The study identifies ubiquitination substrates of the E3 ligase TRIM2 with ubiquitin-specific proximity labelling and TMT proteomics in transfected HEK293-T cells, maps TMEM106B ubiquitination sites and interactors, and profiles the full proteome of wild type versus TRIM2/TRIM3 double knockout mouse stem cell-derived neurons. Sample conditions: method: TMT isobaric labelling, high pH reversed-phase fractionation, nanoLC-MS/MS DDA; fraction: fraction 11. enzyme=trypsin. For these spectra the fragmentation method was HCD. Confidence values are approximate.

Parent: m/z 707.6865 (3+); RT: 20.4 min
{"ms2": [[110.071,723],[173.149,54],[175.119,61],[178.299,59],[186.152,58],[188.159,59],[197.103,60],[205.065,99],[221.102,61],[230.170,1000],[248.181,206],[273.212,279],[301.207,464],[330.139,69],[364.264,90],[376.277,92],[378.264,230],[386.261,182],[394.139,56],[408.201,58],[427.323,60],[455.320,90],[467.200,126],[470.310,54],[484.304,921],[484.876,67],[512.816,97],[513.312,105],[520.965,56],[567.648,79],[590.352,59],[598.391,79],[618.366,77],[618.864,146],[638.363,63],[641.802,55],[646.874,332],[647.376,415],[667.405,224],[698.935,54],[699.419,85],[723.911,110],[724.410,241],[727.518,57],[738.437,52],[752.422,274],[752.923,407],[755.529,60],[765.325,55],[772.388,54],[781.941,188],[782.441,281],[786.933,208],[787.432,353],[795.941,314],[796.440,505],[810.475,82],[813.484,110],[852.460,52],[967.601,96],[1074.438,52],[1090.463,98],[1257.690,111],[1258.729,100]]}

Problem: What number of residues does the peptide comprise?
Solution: Peptide length = 19 residues.

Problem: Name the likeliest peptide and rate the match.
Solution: (tmt)-APK(tmt)PDGPGGGPGGSHM(ox)GGN
Chance of being right: 99%

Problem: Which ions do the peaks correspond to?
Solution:
imm H	110.071
internal-M(ox)G	205.065
cleaved tag	230.170
a1	273.212
b1	301.207
b3^2	378.264
y4	394.139
internal-PK(tmt)-28	427.323
internal-PK(tmt)	455.320
y5-64	467.200
b5^2	484.304
b6^2	512.816
b9^2	618.366
b10-17^2	638.363
b10^2	646.874
b10^2 M+1	647.376
internal-PK(tmt)PD	667.405
b12^2	723.911
a3	727.518
b13^2	752.422
b13^2 M+1	752.923
b3	755.529
y9-64	765.325
b14-18^2	786.933
b14-17^2	787.432
b14^2	795.941
b14^2 M+1	796.440
b5	967.601
y14-64	1090.463